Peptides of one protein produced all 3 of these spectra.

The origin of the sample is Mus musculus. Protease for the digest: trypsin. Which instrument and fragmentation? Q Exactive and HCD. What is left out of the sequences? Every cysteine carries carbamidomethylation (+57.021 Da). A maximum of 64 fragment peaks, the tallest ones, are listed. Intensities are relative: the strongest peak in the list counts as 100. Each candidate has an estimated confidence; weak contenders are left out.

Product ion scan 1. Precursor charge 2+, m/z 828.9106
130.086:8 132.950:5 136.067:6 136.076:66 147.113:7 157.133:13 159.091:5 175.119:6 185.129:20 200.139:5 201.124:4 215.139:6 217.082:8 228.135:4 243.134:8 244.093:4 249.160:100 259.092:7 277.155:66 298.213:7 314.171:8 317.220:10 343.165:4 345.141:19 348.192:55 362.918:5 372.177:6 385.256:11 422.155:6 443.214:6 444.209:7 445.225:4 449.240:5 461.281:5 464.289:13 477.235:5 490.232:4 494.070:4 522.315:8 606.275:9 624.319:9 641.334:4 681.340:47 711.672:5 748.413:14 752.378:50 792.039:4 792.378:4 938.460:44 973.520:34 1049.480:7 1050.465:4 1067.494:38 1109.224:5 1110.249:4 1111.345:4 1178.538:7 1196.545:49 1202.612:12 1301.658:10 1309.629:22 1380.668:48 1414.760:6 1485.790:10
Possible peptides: {"YIALEEWAGCFGIK": "99%"}
Ion assignments:
130.086 8 y1-NH3
132.950 5 none
136.067 6 none
136.076 66 Imm-Y
147.113 7 y1
157.133 13 internal IA-CO
159.091 5 Imm-W
175.119 6 none
185.129 20 internal IA
200.139 5 none
201.124 4 none
215.139 6 internal LE-CO
217.082 8 none
228.135 4 none
243.134 8 internal LE
244.093 4 none
249.160 100 a2
259.092 7 internal EE
277.155 66 b2
298.213 7 internal IAL
314.171 8 internal ALE
317.220 10 y3
343.165 4 none
345.141 19 none
348.192 55 b3
362.918 5 none
372.177 6 internal LEE
385.256 11 none
422.155 6 none
443.214 6 internal ALEE
444.209 7 none
445.225 4 none
449.240 5 none
461.281 5 b4
464.289 13 y4
477.235 5 none
490.232 4 none
494.070 4 none
522.315 8 none
606.275 9 none
624.319 9 y5
641.334 4 none
681.340 47 y6
711.672 5 none
748.413 14 none
752.378 50 y7
792.039 4 none
792.378 4 none
938.460 44 y8
973.520 34 none
1049.480 7 y9-H2O
1050.465 4 y9-NH3
1067.494 38 y9
1109.224 5 none
1110.249 4 none
1111.345 4 none
1178.538 7 y10-H2O
1196.545 49 y10
1202.612 12 none
1301.658 10 none
1309.629 22 y11
1380.668 48 y12
1414.760 6 none
1485.790 10 none

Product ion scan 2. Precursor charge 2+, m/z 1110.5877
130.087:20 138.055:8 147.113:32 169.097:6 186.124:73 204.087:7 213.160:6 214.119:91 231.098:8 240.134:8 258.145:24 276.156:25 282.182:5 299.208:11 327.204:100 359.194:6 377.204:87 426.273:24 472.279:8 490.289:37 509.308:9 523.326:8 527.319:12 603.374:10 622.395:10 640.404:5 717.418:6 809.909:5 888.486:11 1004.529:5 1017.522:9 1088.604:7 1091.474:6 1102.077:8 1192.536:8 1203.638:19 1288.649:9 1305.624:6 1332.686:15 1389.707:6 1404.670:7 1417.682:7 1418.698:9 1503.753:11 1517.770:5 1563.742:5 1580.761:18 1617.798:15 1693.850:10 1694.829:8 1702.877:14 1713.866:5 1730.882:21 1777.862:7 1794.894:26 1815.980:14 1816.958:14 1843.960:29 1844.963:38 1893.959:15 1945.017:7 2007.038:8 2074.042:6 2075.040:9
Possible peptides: {"NVLVTLYERDEGNNLLTEK": "99%"}
Ion assignments:
130.087 20 y1-NH3
138.055 8 none
147.113 32 y1
169.097 6 none
186.124 73 a2
204.087 7 none
213.160 6 internal VL
214.119 91 b2
231.098 8 internal TE
240.134 8 none
258.145 24 y2-H2O
276.156 25 y2
282.182 5 none
299.208 11 a3
327.204 100 b3
359.194 6 y3-H2O
377.204 87 y3
426.273 24 b4
472.279 8 y4-H2O
490.289 37 y4
509.308 9 b5-H2O
523.326 8 none
527.319 12 b5
603.374 10 y5
622.395 10 b6-H2O
640.404 5 b6
717.418 6 y6
809.909 5 none
888.486 11 y8
1004.529 5 none
1017.522 9 y9
1088.604 7 b9
1091.474 6 none
1102.077 8 precursor-NH3(2+)
1192.536 8 none
1203.638 19 b10
1288.649 9 y11
1305.624 6 none
1332.686 15 b11
1389.707 6 b12
1404.670 7 none
1417.682 7 y12
1418.698 9 none
1503.753 11 b13
1517.770 5 none
1563.742 5 y13-NH3
1580.761 18 y13
1617.798 15 b14
1693.850 10 y14
1694.829 8 none
1702.877 14 a15
1713.866 5 b15-NH3
1730.882 21 b15
1777.862 7 y15-NH3
1794.894 26 y15
1815.980 14 none
1816.958 14 none
1843.960 29 b16
1844.963 38 b16 M+1
1893.959 15 y16
1945.017 7 b17
2007.038 8 y17
2074.042 6 b18
2075.040 9 b18 M+1

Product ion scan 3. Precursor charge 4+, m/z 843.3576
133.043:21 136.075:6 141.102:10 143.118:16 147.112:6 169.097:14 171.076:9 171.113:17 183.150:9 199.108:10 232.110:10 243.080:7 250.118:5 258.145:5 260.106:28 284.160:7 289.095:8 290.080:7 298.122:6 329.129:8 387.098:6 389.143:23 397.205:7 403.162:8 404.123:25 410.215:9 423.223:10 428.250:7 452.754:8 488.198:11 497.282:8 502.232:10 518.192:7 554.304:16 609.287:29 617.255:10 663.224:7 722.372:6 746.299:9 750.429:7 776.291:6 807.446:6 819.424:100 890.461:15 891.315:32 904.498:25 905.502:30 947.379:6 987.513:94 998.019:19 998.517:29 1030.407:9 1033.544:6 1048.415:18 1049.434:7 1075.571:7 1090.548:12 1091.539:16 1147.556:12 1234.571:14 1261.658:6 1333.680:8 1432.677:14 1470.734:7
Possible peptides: {"VCELDESNTPMCVCQDPTSCPAPIGEFEK": "99%"}
Ion assignments:
133.043 21 Imm-C(cam)
136.075 6 none
141.102 10 internal PA-CO
143.118 16 internal IG-CO
147.112 6 y1
169.097 14 internal PA
171.076 9 none
171.113 17 internal IG
183.150 9 none
199.108 10 internal TP
232.110 10 a2
243.080 7 none
250.118 5 none
258.145 5 y2-H2O
260.106 28 b2
284.160 7 none
289.095 8 internal CQ
290.080 7 internal CE
298.122 6 none
329.129 8 internal CPA
387.098 6 none
389.143 23 none
397.205 7 internal PIGE
403.162 8 internal CEL
404.123 25 internal CQD
410.215 9 y7(2+)
423.223 10 y3
428.250 7 none
452.754 8 none
488.198 11 internal PMCV
497.282 8 none
502.232 10 b4
518.192 7 internal CELD
554.304 16 none
609.287 29 y5
617.255 10 b5
663.224 7 none
722.372 6 y6
746.299 9 b6
750.429 7 none
776.291 6 internal PMCVCQ
807.446 6 none
819.424 100 y7
890.461 15 y8
891.315 32 none
904.498 25 none
905.502 30 none
947.379 6 b8
987.513 94 y9
998.019 19 none
998.517 29 none
1030.407 9 b9-H2O
1033.544 6 none
1048.415 18 b9
1049.434 7 none
1075.571 7 none
1090.548 12 none
1091.539 16 none
1147.556 12 none
1234.571 14 y11
1261.658 6 none
1333.680 8 none
1432.677 14 y13
1470.734 7 none

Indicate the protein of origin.
SPARC (Sparc, P07214).

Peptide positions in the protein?
VCELDESNTPMCVCQDPTSCPAPIGEFEK (81-109), NVLVTLYERDEGNNLLTEK (172-190), YIALEEWAGCFGIK (279-292).

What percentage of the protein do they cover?
62 of 302 residues; coverage 21%.